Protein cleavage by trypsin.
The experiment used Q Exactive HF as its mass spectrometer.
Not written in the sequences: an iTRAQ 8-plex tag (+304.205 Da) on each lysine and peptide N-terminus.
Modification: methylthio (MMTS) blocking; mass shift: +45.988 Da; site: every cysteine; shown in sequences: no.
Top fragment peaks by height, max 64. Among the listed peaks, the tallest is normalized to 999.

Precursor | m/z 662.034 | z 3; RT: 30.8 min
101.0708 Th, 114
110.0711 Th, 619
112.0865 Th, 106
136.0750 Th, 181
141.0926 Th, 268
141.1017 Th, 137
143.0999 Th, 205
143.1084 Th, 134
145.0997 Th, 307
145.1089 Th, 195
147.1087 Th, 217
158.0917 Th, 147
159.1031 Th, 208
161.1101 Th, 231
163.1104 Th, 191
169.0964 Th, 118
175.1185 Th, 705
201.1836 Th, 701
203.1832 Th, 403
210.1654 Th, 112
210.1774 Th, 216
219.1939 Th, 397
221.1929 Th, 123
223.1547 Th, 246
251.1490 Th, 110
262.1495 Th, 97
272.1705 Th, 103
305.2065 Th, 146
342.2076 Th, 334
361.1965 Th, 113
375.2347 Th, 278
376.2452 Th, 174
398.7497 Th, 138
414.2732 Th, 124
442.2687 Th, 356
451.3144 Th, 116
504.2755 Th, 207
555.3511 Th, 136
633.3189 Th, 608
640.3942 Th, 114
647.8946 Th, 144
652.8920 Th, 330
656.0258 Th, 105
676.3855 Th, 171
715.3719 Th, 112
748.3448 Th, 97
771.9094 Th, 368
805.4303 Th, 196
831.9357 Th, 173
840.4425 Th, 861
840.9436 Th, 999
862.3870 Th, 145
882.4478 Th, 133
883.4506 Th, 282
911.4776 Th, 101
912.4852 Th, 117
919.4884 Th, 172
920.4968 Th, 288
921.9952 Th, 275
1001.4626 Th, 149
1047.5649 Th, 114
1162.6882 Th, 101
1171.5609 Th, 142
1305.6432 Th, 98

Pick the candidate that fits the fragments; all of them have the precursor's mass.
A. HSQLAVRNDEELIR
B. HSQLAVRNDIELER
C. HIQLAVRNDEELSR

C, peptide HIQLAVRNDEELSR. Matched fragment ions of the b and y series: 3 for A, 3 for B and 15 for C.

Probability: 0.99
Peak labels:
ion	m/z
y1	175.12
imm(H)	110.07
y5	633.32
y13^2	771.91
b1	442.27
b3^2	342.21
y3	375.23
y4	504.28
b11^2	805.43
b9^2	676.39
y8-NH3	1001.46
y1-NH3	158.09
y7	862.39
y10-NH3	1171.56
b4^2	398.75
b2	555.35
a1	414.27
imm(Q)	101.07
y12^2	715.37
imm(R-NH3)	112.09
p-H2O^3	656.03
y2	262.15
y6	748.34